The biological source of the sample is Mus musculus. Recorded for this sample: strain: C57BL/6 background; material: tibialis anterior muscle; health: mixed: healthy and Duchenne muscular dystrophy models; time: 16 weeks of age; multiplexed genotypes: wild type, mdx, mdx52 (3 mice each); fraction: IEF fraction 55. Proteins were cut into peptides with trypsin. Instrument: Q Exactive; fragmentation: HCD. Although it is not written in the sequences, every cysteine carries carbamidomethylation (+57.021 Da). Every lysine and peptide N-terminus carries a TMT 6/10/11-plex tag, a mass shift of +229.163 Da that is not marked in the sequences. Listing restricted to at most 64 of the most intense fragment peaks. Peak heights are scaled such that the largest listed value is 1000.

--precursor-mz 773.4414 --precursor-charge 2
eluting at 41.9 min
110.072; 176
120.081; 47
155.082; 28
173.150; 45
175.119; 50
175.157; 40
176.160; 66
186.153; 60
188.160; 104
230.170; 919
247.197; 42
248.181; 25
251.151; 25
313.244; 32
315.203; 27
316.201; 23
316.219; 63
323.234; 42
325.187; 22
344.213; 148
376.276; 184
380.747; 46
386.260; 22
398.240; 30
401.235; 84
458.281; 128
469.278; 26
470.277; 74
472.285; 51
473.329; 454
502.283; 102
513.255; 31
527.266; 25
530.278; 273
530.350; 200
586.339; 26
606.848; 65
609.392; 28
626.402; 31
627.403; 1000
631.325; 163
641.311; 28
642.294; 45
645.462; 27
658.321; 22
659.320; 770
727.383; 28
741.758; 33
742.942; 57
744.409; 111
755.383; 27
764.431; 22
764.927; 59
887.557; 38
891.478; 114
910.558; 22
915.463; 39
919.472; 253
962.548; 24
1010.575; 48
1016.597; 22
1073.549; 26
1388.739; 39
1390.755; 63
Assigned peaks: y1+ +K (376.276) | y2+ +P (473.329) | y3+ +G (530.350) | y4+ +P (627.403) | y6+ +IF (887.557) | y7+ +E (1016.597) | b1+ +N (344.213) | b2+ +G (401.235) | b3+ +E (530.278) | b4+ +E (659.320) | b6+ +IF (919.472) | b8+ +PG (1073.549) | y4-H2O+ (609.392) | b3-NH3+ (513.255) | b4-H2O+ (641.311) | b4-NH3+ (642.294) | b5-NH3+ (755.383) | a1+ (316.219) | a3+ (502.283) | a4+ (631.325) | a6+ (891.478) | parent-H2O++ (764.431) | parent-NH3++ (764.927) | int. PG (155.082) | imm F (120.081) | tag ion (230.170)
Match: NGEEIFPGPK
Estimated confidence: confident, 99%
Next best: n/a
Intensity explained: 74%
Cleavages seen: 8 of 9
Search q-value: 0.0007
Observed mass: 1544.868 Da
Order taken from the database: I5-F6